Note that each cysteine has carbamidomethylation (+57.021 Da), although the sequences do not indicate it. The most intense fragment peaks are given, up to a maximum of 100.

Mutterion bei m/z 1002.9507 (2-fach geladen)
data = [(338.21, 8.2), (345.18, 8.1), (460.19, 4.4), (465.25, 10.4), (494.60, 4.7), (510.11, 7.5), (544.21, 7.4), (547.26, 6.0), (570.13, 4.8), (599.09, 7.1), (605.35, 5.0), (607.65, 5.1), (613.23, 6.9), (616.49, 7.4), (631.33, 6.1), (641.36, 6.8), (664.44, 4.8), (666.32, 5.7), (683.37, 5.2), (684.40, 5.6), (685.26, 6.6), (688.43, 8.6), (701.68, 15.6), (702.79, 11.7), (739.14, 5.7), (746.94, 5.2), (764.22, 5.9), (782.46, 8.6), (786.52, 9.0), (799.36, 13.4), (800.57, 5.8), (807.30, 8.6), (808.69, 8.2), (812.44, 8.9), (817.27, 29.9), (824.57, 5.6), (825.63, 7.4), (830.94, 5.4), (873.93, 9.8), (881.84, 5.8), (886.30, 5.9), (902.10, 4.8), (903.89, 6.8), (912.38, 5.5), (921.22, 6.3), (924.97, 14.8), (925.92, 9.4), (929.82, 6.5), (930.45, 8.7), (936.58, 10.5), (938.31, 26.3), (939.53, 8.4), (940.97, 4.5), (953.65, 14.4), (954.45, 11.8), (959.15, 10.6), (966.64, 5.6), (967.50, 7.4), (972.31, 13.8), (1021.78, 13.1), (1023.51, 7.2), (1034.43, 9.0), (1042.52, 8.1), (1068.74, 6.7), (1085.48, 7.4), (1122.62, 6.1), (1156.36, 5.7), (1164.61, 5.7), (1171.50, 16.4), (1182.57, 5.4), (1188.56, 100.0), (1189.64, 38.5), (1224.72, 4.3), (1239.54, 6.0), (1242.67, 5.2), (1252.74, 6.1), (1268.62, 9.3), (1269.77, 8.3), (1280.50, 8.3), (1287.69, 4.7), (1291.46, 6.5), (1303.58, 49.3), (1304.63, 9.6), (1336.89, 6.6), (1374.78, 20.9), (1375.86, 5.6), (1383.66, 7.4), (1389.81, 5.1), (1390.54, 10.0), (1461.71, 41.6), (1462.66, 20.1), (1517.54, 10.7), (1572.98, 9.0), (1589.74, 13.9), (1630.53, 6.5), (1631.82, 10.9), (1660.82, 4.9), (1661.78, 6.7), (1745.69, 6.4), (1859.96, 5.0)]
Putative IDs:
- GGETAQSADPQW[+31.9898]EQLNNK, strong
Molecular formula: C82H125N25O34; Calculated mass: 2003.8821 Da; Matched intensity: 44%; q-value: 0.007; Protein match: Heparin cofactor 2 (SERPIND1, P05546); Order not shown by the fragments: G1-T4, P10-Q11, W12-E13, N16-K18
What each peak is:
b4: 345.18
b6: 544.21
b7-H2O: 613.23
y5: 616.49
b7: 631.33
b8-H2O: 684.40
b8-NH3: 685.26
y13-H2O 2+: 786.52
b9-H2O: 799.36
b9: 817.27
y14 2+: 830.94
b11: 1042.52
y9-NH3: 1171.50
y9: 1188.56
y9 isotope: 1189.64
y10: 1303.58
y10 isotope: 1304.63
y11: 1374.78
y11 isotope: 1375.86
y12: 1461.71
y12 isotope: 1462.66
b14: 1517.54
y13: 1589.74
b15: 1630.53
y14: 1660.82

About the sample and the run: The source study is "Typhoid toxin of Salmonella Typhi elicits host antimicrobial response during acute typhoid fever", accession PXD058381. The sample material stems from Homo sapiens. Sample conditions: material: blood plasma, immunodepleted of 14 abundant proteins. Enzyme: trypsin. Acquired on LTQ Orbitrap Elite with CID. Low-resolution MS/MS; allow 0.5 m/z on fragment masses.